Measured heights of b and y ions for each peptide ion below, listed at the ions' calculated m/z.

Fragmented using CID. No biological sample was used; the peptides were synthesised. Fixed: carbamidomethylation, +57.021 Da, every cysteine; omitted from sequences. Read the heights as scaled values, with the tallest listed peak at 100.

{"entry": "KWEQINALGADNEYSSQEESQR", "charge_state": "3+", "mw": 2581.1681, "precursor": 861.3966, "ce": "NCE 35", "peakList": [[260.13,1,"y(4)^2"],[303.18,5,"y(2)"],[315.18,2,"b(2)"],[343.19,2,"b(5)^2"],[390.21,26,"y(3)"],[400.21,2,"b(6)^2"],[432.20,2,"y(7)^2"],[435.73,3,"b(7)^2"],[444.22,8,"b(3)"],[492.27,4,"b(8)^2"],[519.25,30,"y(4)"],[556.30,5,"b(10)^2"],[557.24,20,"y(9)^2"],[572.28,6,"b(4)"],[621.77,7,"y(10)^2"],[648.29,43,"y(5)"],[670.83,10,"b(12)^2"],[678.79,14,"y(11)^2"],[685.37,25,"b(5)"],[735.35,71,"b(13)^2"],[736.30,28,"y(12)^2"],[771.82,8,"y(13)^2"],[776.35,33,"y(6)"],[799.41,25,"b(6)"],[800.33,39,"y(14)^2"],[816.89,38,"b(14)^2"],[863.39,1,"y(7)"],[870.45,15,"b(7)"],[892.39,11,"y(16)^2"],[903.92,9,"b(16)^2"],[949.41,18,"y(17)^2"],[950.42,100,"y(8)"],[967.95,19,"b(17)^2"],[983.53,41,"b(8)"],[1005.95,10,"y(18)^2"],[1032.47,35,"b(18)^2"],[1040.55,12,"b(9)"],[1069.98,8,"y(19)^2"],[1096.99,64,"b(19)^2"],[1111.59,11,"b(10)"],[1113.48,49,"y(9)"],[1134.50,4,"y(20)^2"],[1140.51,7,"b(20)^2"],[1204.54,23,"b(21)^2"],[1226.62,14,"b(11)"],[1227.54,15,"y(21)^2"],[1242.52,4,"y(10)"],[1340.66,3,"b(12)"],[1356.57,4,"y(11)"],[1469.70,7,"b(13)"],[1471.59,7,"y(12)"],[1542.63,1,"y(13)"],[1599.65,2,"y(14)"],[1632.77,1,"b(14)"],[1806.83,1,"b(16)"]]}

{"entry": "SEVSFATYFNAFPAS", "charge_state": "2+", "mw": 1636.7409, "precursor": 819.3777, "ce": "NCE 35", "peakList": [[274.14,37,"y(3)"],[316.15,7,"b(3)"],[403.18,14,"b(4)"],[421.21,22,"y(4)"],[492.25,10,"y(5)"],[550.25,8,"b(5)"],[606.29,29,"y(6)"],[621.29,19,"b(6)"],[722.34,56,"b(7)"],[753.36,69,"y(7)"],[885.40,26,"b(8)"],[916.42,100,"y(8)"],[1017.47,36,"y(9)"],[1032.47,35,"b(9)"],[1088.50,26,"y(10)"],[1146.51,12,"b(10)"],[1217.55,33,"b(11)"],[1235.57,10,"y(11)"],[1322.61,13,"y(12)"],[1364.62,76,"b(12)"],[1532.71,1,"b(14)"]]}

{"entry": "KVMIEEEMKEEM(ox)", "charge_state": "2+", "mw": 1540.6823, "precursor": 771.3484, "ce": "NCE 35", "peakList": [[228.17,2,"b(2)"],[295.10,6,"y(2)"],[359.21,9,"b(3)"],[424.14,4,"y(3)"],[430.22,1,"b(7)^2"],[471.18,3,"y(7)^2"],[472.30,21,"b(4)"],[552.23,29,"y(4)"],[592.25,2,"y(9)^2"],[601.34,23,"b(5)"],[624.30,13,"b(10)^2"],[657.77,4,"y(10)^2"],[683.27,40,"y(5)"],[688.83,100,"b(11)^2"],[707.30,26,"y(11)^2"],[730.38,56,"b(6)"]]}